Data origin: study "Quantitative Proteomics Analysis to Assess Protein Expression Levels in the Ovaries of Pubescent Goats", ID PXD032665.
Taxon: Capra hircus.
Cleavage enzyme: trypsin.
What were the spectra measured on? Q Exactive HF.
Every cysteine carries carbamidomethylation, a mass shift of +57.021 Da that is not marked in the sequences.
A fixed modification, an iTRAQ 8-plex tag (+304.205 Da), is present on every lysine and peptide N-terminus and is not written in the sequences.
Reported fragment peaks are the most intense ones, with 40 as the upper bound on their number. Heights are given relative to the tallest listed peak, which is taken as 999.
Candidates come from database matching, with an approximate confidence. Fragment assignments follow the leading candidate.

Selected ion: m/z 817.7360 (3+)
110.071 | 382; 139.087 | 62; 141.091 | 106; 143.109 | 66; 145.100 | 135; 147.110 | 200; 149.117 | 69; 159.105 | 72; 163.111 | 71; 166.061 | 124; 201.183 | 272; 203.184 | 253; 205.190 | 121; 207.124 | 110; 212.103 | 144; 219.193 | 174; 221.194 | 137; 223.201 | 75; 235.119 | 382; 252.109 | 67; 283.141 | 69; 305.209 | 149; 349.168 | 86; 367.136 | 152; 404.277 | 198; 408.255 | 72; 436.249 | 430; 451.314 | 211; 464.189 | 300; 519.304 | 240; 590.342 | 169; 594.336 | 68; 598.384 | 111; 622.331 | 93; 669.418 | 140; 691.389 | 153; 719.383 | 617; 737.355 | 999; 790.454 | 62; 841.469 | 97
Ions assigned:
451.314  y1 +K
598.384  y2 +F
669.418  y3 +A
841.469  y5 +GD
436.249  b1 +M
622.331  b2 +W
737.355  b3 +D
408.255  a1
594.336  a2
283.141  int(PNA)
367.136  int(HND)
464.189  int(DPHN)
110.071  Imm-H
305.209  intact tag
Best match: MWDPHNDPNAQGDAFK 90%
Modified residues: only the fixed ones
Formula: C94[13C]14H159N29[15N]2O32S
Calculated mass: 2450.1899 Da
Mass error: -1.5 ppm
Bonds covered: 7 of 15
Protein: U1 small nuclear ribonucleoprotein 70 kDa (A0A452F604)
Location: 88-103
Neutral mass: 2450.186 Da
Order not shown by the fragments: P4-Q11, G12-D13